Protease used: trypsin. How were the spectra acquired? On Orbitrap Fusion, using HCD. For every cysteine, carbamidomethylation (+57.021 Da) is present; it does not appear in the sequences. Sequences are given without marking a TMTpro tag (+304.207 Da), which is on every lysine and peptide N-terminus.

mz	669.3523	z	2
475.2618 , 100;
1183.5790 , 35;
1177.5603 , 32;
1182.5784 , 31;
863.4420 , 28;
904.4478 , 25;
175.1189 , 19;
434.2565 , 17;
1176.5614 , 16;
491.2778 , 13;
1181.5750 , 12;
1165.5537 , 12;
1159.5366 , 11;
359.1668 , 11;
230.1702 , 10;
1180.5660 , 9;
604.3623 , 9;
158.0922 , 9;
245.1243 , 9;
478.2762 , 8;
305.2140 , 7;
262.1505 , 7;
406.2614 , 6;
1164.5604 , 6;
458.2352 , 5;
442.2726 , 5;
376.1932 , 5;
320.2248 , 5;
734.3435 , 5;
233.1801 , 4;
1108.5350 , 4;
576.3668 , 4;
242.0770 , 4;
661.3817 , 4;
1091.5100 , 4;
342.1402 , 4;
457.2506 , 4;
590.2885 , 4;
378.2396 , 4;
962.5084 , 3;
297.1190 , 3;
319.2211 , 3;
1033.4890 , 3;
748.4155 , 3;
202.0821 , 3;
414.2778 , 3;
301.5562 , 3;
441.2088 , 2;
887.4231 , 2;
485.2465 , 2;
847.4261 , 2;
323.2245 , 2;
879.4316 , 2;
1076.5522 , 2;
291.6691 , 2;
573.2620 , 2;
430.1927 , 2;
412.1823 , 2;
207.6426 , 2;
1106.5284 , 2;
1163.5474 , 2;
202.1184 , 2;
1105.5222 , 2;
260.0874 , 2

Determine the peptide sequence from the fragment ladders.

At charge 2+, a precursor m/z of 669.3523 gives a neutral mass of 1336.690 Da.

y-ion ladder, read starting at the C-terminus, from H2O plus a proton (19.018):
y1 175.1189: +156.1011 = R
y2 262.1505: +87.0316 = S
y3 376.1932: +114.0427 = N
y4 475.2618: +99.0686 = V
y5 590.2885: +115.0267 = D
y7 734.3435: +144.0550 = a gap consistent with G + S
y8 847.4261: +113.0826 = L/I
y9 904.4478: +57.0217 = G
Gap between the last y ion and the whole peptide (MH+): 433.25 = E with the terminal +304.21

From a start of one proton (1.007), the b ions read from the N-terminal end:
b1 434.2565: +433.2492 = E with the terminal +304.21
b2 491.2778: +57.0213 = G
b3 604.3623: +113.0845 = L/I
b4 661.3817: +57.0194 = G
b5 748.4155: +87.0338 = S
b6 863.4420: +115.0265 = D
b7 962.5084: +99.0664 = V
b8 1076.5522: +114.0438 = N
Difference between MH+ less water and the last b ion: 243.13 = a gap consistent with R + S

Peptide: EGLGSDVNSR | calculated mass: 1336.691 Da. These steps cannot tell L from I.

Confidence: 0.99
Fragment assignments: 158.0922 y1-NH3 | 175.1189 y1 | 202.0821 int(NS) | 242.0770 int(GSD-H2O) | 245.1243 y2-NH3 | 260.0874 int(GSD) | 262.1505 y2 | 305.2140 cleaved tag | 359.1668 y3-NH3 | 376.1932 y3 | 406.2614 a1 | 434.2565 b1 | 457.2506 y4-H2O | 458.2352 y4-NH3 | 475.2618 y4 | 491.2778 b2 | 573.2620 y5-NH3 | 576.3668 a3 | 590.2885 y5 | 604.3623 b3 | 661.3817 b4 | 734.3435 y7 | 748.4155 b5 | 847.4261 y8 | 863.4420 b6 | 887.4231 y9-NH3 | 904.4478 y9 | 962.5084 b7 | 1076.5522 b8